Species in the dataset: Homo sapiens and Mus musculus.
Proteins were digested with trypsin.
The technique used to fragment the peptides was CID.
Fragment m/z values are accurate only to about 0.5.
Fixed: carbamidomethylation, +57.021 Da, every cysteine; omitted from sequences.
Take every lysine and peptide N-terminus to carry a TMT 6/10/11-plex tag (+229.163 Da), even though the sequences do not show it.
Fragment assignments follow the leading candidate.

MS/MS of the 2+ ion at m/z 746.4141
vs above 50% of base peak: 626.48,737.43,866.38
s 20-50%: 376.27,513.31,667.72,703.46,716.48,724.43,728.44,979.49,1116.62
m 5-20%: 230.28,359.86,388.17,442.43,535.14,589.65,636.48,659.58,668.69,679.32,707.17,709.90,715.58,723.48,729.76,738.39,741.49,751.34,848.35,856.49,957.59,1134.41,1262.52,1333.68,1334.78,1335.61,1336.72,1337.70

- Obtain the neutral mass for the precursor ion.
  (m/z − 1.00728) × 2 = 1490.814 Da.

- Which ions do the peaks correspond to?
  626.48  y3
866.38  b6
737.43  prec-H2O^2
376.27  y1
724.43  y4-NH3
1116.62  b8
979.49  b7
513.31  y2
751.34  b5
636.48  b4
856.49  y5
741.49  y4
535.14  b3
957.59  y6
388.17  b2
848.35  b6-H2O

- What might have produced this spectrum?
  GTFTDDLHK - secure, 99%

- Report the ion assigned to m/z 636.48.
  The annotation at m/z 636.48 is b4, which stands for the first 4 residues (GTFT), charge 1+.